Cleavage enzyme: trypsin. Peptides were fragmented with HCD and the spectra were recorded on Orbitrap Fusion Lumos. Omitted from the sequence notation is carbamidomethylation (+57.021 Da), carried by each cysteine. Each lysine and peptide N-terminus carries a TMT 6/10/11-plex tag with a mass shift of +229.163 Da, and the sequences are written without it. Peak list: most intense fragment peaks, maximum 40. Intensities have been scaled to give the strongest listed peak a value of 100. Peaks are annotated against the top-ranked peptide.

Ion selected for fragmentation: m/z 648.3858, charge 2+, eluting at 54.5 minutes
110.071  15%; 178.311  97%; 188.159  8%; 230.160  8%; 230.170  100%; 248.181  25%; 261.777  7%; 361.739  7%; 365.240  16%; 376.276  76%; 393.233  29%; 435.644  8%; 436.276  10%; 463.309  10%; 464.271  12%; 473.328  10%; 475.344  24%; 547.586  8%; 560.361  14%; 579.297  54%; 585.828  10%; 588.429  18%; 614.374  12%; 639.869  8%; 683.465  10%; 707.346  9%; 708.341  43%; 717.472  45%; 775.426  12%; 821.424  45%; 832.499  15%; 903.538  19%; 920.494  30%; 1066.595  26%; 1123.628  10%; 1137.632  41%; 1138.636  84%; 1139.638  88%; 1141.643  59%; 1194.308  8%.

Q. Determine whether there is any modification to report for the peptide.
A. No, none to report.

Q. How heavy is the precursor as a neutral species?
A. Neutral mass: 1294.757 Da; formula: (m/z − 1.00728) × 2.

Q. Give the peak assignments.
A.
376.28	y1+ +K
475.34	y2+ +V
588.43	y3+ +L
717.47	y4+ +E
832.50	y5+ +D
903.54	y6+ +A
393.23	b1+ +Y
464.27	b2+ +A
579.30	b3+ +D
708.34	b4+ +E
821.42	b5+ +L
920.49	b6+ +V
365.24	a1+
436.28	a2+
639.87	p-NH3++
230.17	tag ion

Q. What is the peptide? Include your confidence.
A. YADELVK
Match probability: 99%